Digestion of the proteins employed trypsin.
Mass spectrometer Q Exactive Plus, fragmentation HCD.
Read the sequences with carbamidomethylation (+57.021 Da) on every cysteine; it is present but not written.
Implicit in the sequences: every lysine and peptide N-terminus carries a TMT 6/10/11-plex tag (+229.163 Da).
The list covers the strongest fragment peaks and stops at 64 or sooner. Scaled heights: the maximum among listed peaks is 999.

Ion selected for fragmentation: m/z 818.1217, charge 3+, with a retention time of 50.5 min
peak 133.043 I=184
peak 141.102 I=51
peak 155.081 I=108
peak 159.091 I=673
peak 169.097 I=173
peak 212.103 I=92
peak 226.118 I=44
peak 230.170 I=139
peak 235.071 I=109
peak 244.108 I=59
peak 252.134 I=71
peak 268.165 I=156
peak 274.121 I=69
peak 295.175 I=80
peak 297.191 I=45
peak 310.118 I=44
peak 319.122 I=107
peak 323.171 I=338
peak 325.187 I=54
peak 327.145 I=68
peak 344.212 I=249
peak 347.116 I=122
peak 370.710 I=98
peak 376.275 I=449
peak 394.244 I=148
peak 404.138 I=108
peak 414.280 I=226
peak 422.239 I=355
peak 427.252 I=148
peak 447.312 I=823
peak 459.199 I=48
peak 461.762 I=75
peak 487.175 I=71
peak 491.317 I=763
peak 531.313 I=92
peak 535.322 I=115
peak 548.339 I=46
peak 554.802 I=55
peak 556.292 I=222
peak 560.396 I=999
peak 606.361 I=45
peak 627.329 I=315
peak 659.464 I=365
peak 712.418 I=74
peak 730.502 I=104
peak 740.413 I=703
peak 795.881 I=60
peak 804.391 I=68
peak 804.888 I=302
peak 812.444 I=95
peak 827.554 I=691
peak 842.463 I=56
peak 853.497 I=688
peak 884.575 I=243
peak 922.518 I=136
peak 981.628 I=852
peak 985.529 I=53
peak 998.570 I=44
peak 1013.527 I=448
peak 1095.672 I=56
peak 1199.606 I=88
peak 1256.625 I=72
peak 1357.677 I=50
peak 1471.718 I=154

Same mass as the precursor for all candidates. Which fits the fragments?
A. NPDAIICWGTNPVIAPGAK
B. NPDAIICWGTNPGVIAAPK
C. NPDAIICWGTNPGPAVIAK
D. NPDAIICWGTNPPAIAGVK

C, NPDAIICWGTNPGPAVIAK. Count of matched b and y ions: 17 for A, 18 for B, 22 for C and 16 for D.

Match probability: 0.99
Fragment ions:
m/z 376.28: y1
m/z 447.31: y2
m/z 560.40: y3
m/z 659.46: y4
m/z 730.50: y5
m/z 827.55: y6
m/z 414.28: y6++
m/z 884.58: y7
m/z 981.63: y8
m/z 491.32: y8++
m/z 1095.67: y9
m/z 548.34: y9++
m/z 344.21: b1
m/z 556.29: b3
m/z 627.33: b4
m/z 740.41: b5
m/z 853.50: b6
m/z 1013.53: b7
m/z 1199.61: b8
m/z 1256.63: b9
m/z 1357.68: b10
m/z 1471.72: b11
m/z 712.42: a5
m/z 985.53: a7
m/z 812.44: parent-NH3+++
m/z 141.10: internal PA-CO
m/z 155.08: internal PG
m/z 169.10: internal PA
m/z 212.10: internal NP
m/z 226.12: internal GPA
m/z 244.11: internal WG
m/z 252.13: internal PGP
m/z 268.17: internal PAV
m/z 274.12: internal IC
m/z 319.12: internal CW-CO
m/z 323.17: internal PGPA
m/z 325.19: internal GPAV
m/z 347.12: internal CW
m/z 404.14: internal CWG
m/z 422.24: internal PGPAV
m/z 459.20: internal WGTN
m/z 535.32: internal PGPAVI
m/z 133.04: Imm-C(cam)
m/z 159.09: Imm-W
m/z 230.17: whole tag